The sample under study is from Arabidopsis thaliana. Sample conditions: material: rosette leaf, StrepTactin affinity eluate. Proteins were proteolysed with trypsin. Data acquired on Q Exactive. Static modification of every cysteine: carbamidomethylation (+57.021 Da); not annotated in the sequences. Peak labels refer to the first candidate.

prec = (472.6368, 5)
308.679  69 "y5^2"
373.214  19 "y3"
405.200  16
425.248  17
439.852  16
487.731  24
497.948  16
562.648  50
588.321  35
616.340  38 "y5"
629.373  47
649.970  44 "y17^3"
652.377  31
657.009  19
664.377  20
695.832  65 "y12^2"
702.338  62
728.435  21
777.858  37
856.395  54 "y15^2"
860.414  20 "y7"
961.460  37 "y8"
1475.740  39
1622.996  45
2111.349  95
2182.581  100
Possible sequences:
1) AALGVHVSAYGEDKTEDSRPEK (90%)
Formula: C100H159N29O37
Error: +1.0 ppm
Intensity explained: 33%
Bonds covered: 7 of 21
Neutral mass: 2358.148 Da
Order taken from the database: A1-V5, H6-V7, S8-Y10, G11-K14, E16-D17, S18-R19, P20-K22